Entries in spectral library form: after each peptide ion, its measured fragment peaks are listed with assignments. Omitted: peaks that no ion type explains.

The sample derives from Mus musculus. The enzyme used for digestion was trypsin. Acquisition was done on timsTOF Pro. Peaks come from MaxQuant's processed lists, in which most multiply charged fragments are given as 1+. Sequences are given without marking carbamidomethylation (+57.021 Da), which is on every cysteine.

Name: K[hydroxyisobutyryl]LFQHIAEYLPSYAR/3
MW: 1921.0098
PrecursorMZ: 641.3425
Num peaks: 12
297.152 1 y5 2+
462.767 1 b7 2+
593.301 38 y5
706.386 2 y6
724.370 1 y12 2+
740.398 1 b5
998.503 1 y8
1053.574 3 b8
1216.634 18 b9
1329.716 20 b10
1594.809 4 y13
1922.017 100 precursor
Chance of being right: 0.90

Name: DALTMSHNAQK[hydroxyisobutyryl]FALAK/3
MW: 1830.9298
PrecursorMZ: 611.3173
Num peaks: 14
300.158 4 b3
331.232 6 y3
383.195 3 b4-H2O
401.204 3 b4
471.207 2 b9 2+
535.248 2 b10 2+
549.329 2 y5
642.302 3 b11 2+
763.477 10 y6
1300.700 20 y11
1431.746 27 y12
1515.771 12 y13-NH3
1532.792 100 y13
1645.880 26 y14
Chance of being right: 0.90